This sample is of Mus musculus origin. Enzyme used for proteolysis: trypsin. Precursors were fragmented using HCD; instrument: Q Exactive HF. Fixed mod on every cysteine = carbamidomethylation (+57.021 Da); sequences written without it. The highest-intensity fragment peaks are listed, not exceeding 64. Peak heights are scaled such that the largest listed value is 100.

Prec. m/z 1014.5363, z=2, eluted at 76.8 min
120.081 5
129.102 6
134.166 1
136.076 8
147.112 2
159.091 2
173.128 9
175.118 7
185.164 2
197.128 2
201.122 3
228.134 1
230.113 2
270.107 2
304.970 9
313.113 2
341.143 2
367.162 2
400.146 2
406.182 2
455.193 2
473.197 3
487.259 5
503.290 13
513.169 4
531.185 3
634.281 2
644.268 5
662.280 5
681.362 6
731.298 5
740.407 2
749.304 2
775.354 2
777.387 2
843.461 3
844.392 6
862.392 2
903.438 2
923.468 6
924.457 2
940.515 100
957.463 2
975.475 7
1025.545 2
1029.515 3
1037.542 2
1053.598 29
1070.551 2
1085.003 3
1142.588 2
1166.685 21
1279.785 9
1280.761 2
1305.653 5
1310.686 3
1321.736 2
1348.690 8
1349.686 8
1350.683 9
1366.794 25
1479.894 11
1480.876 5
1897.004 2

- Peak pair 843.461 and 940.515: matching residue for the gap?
  Subtraction gives 97.054, which matches the residue mass of proline (P) (97.053).

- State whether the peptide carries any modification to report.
  Yes, the peptide bears deamidation on N2.

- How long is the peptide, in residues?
  Its length is 19 residues.

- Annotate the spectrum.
  940.515 y8
1053.598 y9
1366.794 y12
1166.685 y10
503.290 y4
1479.894 y13
173.128 int. IS-28
175.118 y1
975.475 b10
844.392 b9-18
731.298 b8-18
644.268 b7-18
662.280 b7
843.461 y7
531.185 b6-18
201.122 int. IS
749.304 b8
1070.551 b11-18
957.463 b10-18
313.113 b4-18
400.146 b5-18
862.392 b9
634.281 a7

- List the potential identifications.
  GN[Deamidated]GTSMISLIIPPKDQISR
Chance of being right: 95%
Alternative assignments: none close

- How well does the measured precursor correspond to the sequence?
  We calculate m/z 1014.5433, so the error is -6.9 ppm.